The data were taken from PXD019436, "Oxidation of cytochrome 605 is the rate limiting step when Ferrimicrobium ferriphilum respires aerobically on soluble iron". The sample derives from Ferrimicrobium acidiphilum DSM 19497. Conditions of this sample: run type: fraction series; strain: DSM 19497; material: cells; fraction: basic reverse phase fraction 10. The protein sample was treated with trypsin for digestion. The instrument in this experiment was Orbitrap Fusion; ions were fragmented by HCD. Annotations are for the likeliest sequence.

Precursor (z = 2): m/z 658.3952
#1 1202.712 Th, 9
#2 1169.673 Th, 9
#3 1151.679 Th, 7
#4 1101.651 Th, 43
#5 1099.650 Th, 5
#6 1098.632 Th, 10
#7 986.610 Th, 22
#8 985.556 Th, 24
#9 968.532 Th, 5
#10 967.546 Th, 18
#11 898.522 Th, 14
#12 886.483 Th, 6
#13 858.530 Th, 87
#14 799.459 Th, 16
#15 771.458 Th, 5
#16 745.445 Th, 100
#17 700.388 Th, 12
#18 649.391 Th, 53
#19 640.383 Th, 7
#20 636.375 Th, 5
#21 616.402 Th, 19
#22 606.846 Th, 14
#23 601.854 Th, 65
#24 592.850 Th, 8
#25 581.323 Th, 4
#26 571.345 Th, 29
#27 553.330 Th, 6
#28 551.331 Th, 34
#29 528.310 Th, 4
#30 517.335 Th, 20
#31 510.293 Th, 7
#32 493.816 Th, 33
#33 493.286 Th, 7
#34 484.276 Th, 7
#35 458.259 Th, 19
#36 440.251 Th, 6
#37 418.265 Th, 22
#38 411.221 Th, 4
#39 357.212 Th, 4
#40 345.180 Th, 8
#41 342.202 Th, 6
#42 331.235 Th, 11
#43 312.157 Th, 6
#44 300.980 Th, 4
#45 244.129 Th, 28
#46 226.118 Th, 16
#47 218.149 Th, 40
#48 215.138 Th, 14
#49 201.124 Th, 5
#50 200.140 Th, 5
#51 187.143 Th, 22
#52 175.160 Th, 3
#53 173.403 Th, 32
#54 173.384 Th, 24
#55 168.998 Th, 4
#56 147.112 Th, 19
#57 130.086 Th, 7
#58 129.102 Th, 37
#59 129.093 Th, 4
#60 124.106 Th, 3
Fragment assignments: 147.112 y1; 218.149 y2; 331.235 y3; 418.265 y4; 517.335 y5; 616.402 y6; 745.445 y7; 858.530 y8; 986.610 y9; 493.816 y9 2+; 1101.651 y10; 551.331 y10 2+; 1202.712 y11; 601.854 y11 2+; 215.138 b2; 458.259 b4; 571.345 b5; 700.388 b6; 799.459 b7; 898.522 b8; 985.556 b9; 493.286 b9 2+; 1098.632 b10; 1169.673 b11; 129.102 y1-H2O; 130.086 y1-NH3; 200.140 y2-H2O; 201.124 y2-NH3; 592.850 y11-H2O 2+; 312.157 b3-H2O; 440.251 b4-H2O; 553.330 b5-H2O; 967.546 b9-H2O; 968.532 b9-NH3; 484.276 b9-H2O 2+; 1151.679 b11-H2O; 187.143 a2; 771.458 a7; 649.391 precursor-H2O 2+; 244.129 int(DK); 342.202 int(IEV); 345.180 int(TDK); 357.212 int(DKI)
Sequence: LTDKIEVVSIAK
Probability: 99%
Alternatives: none
PTMs: none | Calculated monoisotopic mass: 1314.7759 Da | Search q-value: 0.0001 | From protein: Ribose-phosphate pyrophosphokinase (prs, A0A0D8FVT9)